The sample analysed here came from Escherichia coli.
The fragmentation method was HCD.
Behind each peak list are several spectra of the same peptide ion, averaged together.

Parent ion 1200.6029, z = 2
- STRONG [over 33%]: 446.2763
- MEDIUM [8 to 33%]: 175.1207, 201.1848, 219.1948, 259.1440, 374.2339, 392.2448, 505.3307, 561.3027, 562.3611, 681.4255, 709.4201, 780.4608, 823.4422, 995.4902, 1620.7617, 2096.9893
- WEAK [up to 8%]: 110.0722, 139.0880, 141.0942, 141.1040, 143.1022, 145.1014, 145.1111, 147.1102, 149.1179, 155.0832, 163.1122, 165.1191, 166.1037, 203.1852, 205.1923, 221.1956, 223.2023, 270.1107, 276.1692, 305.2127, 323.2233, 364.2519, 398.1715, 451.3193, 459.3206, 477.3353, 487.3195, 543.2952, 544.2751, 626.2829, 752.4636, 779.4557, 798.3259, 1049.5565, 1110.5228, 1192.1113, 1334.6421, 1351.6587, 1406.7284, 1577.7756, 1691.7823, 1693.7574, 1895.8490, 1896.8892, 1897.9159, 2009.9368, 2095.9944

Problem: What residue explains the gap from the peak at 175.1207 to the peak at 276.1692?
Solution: They sit 101.0485 apart, and that matches threonine (T) (residue mass 101.0477).

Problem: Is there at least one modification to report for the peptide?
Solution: Yes, it carries an iTRAQ 8-plex tag on the N-terminus and deamidation on N16.

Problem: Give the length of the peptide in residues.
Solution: Peptide length = 20 residues.

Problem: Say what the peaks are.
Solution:
ion	m/z
y1 +R	175.12
y2 +T	276.17
y4 +AV	446.28
y5 +N(deam)	561.30
y7 +YV	823.44
y9 +GD	995.49
y10 +D	1110.52
y12 +QL	1351.66
y15 +PGD	1620.76
y16 +A	1691.78
y18 +GF	1895.85
b1 +(itraq8)-S	392.24
b2 +I	505.33
b3 +G	562.36
b4 +F	709.42
b5 +A	780.46
b8 +PGD	1049.56
b13	1577.78
y2-NH3	259.14
y5-H2O	543.30
y5-NH3	544.28
y12-NH3	1334.64
b2-H2O	487.32
a1	364.25
a2	477.34
a4	681.43
a5	752.46
p-NH3++	1192.11
int(PG)	155.08
int(PGD)	270.11
int(PGDQ)	398.17
int(PGDQLD)	626.28
intact tag	305.21

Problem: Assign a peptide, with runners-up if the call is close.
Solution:
  (itraq8)-SIGFAPGDQLDGDYVN(deam)AVTR [0.99]